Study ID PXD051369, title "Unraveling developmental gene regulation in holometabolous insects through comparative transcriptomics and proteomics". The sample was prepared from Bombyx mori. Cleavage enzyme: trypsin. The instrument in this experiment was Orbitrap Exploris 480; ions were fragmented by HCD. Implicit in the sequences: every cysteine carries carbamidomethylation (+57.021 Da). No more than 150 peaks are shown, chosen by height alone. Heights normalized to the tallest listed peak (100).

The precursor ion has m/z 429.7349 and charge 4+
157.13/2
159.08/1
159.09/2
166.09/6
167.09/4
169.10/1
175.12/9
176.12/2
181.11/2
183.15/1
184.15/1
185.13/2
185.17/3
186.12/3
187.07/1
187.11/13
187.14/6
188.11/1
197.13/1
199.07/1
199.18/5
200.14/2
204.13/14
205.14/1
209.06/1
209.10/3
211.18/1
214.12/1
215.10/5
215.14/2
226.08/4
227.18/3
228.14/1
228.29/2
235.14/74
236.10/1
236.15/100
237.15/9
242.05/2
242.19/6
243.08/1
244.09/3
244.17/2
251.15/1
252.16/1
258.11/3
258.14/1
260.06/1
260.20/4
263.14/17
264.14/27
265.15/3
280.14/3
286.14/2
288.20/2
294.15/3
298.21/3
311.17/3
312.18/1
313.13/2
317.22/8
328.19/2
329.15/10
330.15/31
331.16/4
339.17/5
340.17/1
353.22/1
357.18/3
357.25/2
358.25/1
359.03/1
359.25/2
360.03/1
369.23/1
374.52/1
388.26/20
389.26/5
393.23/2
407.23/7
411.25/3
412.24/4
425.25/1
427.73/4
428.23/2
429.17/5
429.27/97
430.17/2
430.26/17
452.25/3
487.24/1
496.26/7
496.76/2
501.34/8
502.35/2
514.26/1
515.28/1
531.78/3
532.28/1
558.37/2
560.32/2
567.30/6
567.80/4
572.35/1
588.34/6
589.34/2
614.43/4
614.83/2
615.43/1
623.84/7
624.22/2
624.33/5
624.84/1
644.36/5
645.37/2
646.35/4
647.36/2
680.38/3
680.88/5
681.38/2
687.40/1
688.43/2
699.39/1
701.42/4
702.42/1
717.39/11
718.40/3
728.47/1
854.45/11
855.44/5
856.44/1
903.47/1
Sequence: AADVLLAAHHASEAALR
Reliability: very strong
Modified residues: none
Monoisotopic mass: 1714.9115 Da
Error: -0.6 ppm
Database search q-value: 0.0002
Stretches of unproven order: A1-D3, S12-A14
Assignments: {"175.12": "y1", "176.12": "y1 isotope", "258.11": "b3", "288.20": "y2", "339.17": "b4-H2O", "340.17": "b4-H2O isotope", "357.18": "b4", "359.25": "y3", "427.73": "y8 2+", "428.23": "y8 2+ isotope", "452.25": "b5-H2O", "496.26": "y9 2+", "496.76": "y9 2+ isotope", "531.78": "y10 2+", "567.30": "y11 2+", "567.80": "y11 2+ isotope", "614.83": "y12-H2O 2+", "623.84": "y12 2+", "646.35": "y6", "647.36": "y6 isotope", "680.38": "y13 2+", "680.88": "y13 2+ isotope", "681.38": "y13 2+ 2nd isotope", "699.39": "y7-H2O", "717.39": "y7", "854.45": "y8"}